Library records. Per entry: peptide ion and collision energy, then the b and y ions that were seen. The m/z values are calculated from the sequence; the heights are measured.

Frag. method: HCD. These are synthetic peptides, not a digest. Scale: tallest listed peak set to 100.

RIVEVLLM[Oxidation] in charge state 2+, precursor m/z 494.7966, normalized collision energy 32
	166.053   100 <y1>
	710.456   90 <b6>
	823.540   48 <b7>
	597.372   47 <b5>
	279.137   42 <y2>
	498.303   25 <b4>
	369.261   2 <b3>
	392.221   2 <y3>
	270.192   1 <b2>

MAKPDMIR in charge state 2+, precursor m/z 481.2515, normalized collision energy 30
	631.323   100 <y5>
	380.213   19 <y6^2+>
	419.243   12 <y3>
	759.418   10 <y6>
	830.455   9 <y7>
	175.119   5 <y1>
	203.085   4 <b2>
	316.165   3 <y5^2+>
	415.731   3 <y7^2+>
	534.270   3 <y4>
	331.180   2 <b3>

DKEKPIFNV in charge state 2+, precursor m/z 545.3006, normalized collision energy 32
	858.472   100 <b7>
	232.129   94 <y2>
	373.172   77 <b3>
	589.334   74 <y5>
	711.404   66 <b6>
	846.472   59 <y7>
	501.267   58 <b4>
	244.129   52 <b2>
	429.740   36 <b7^2+>
	717.429   36 <y6>
	118.086   31 <y1>
	379.198   30 <y3>
	486.761   27 <b8^2+>
	972.515   23 <b8>
	598.320   13 <b5>
	356.205   6 <b6^2+>
	359.218   4 <y6^2+>
	492.282   2 <y4>

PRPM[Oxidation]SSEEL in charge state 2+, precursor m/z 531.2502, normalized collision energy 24
	465.703   100 <b8^2+>
	930.399   39 <b8>
	801.356   38 <b7>
	254.161   23 <b2>
	132.102   18 <y1>
	808.339   15 <y7>
	401.182   13 <b7^2+>
	261.145   9 <y2>
	672.313   8 <b6>
	498.249   4 <b4>
	585.281   4 <b5>
	336.660   2 <b6^2+>
	390.187   1 <y3>

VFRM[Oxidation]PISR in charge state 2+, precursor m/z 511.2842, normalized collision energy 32
	175.119   100 <y1>
	472.288   54 <y4>
	403.245   34 <b3>
	247.144   21 <b2>
	619.323   20 <y5>
	262.151   16 <y2>
	847.449   9 <b7>
	550.281   5 <b4>

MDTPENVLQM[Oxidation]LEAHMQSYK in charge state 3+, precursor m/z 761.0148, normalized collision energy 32
	247.075   100 <b2>
	967.461   37 <y16^2+>
	864.403   32 <y7>
	147.113   30 <y1>
	747.858   29 <y12^2+>
	348.122   28 <b3>
	656.307   27 <y5>
	793.366   27 <y6>
	854.413   26 <y14^2+>
	993.446   25 <y8>
	199.108   19 <y3^2+>
	397.208   19 <y3>
	1106.530   18 <y9>
	1253.565   15 <y10>
	1494.708   14 <y12>
	310.176   12 <y2>
	691.316   11 <y11^2+>
	525.267   10 <y4>
	918.935   10 <y15^2+>
	1381.624   10 <y11>
	627.286   9 <y10^2+>
	797.392   9 <y13^2+>
	432.705   6 <y7^2+>
	1017.985   6 <y17^2+>
	497.227   3 <y8^2+>
	787.329   3 <b7>
	1075.498   3 <y18^2+>
	553.769   2 <y9^2+>